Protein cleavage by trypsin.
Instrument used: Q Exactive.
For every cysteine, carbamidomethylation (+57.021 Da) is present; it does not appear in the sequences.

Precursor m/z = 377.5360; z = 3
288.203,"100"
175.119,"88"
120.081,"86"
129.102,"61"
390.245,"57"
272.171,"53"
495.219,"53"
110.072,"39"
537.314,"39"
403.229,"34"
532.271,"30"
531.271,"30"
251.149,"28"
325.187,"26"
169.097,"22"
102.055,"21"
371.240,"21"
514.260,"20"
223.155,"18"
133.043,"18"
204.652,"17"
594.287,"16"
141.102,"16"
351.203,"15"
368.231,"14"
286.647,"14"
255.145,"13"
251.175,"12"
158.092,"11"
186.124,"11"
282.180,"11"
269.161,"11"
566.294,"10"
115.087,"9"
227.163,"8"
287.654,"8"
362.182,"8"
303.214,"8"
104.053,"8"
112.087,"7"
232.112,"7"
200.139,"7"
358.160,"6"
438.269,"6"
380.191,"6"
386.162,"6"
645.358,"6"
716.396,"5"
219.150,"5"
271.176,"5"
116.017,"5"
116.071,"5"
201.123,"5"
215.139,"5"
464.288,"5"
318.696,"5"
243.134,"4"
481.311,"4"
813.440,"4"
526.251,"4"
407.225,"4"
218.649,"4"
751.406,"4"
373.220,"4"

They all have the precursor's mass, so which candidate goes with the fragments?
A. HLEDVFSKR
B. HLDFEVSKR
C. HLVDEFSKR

The peptide is HLEDVFSKR (A).

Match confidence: very strong, 99%
Fragment annotation:
102.06: immonium E
110.07: immonium H
112.09: immonium R-NH3
120.08: immonium F
158.09: y1-NH3
175.12: y1
215.14: internal-LE-CO
223.16: a2
243.13: internal-LE
251.15: b2
269.16: y4++
303.21: y2
318.70: y5++
358.16: internal-LED
362.18: b3-H2O
373.22: y3-NH3
380.19: b3
390.25: y3
495.22: b4
537.31: y4
566.29: a5
594.29: b5
751.41: y6